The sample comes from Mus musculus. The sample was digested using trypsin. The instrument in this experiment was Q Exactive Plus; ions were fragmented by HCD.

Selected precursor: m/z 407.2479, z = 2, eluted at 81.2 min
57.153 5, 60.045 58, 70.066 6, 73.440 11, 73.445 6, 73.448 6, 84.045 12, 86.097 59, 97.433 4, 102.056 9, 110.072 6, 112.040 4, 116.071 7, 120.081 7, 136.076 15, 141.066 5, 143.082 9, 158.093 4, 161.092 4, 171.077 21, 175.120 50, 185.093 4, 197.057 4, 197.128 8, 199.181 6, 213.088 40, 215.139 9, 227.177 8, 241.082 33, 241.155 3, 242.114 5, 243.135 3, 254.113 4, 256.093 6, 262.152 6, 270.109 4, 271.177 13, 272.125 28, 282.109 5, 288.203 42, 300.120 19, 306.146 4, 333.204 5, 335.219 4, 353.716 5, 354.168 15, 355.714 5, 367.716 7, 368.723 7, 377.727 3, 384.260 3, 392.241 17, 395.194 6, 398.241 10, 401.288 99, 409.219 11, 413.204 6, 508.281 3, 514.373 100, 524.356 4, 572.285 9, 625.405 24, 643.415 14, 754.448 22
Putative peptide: (pyro)-QTSLILR (35%); else PVSELIR (30%); else (pyro)-QTLSILR (10%)
Assignments (top candidate): 175.120 (y1), 288.203 (y2), 401.288 (y3), 514.373 (y4), 112.040 (b1), 213.088 (b2), 300.120 (b3), 413.204 (b4), 158.093 (y1-NH3), 271.177 (y2-NH3), 384.260 (y3-NH3), 282.109 (b3-H2O), 395.194 (b4-H2O), 508.281 (b5-H2O), 84.045 (a1), 185.093 (a2), 272.125 (a3), 398.241 (precursor-H2O++), 199.181 (int. LI-CO), 227.177 (int. LI), 60.045 (imm(S)), 86.097 (imm(L/I))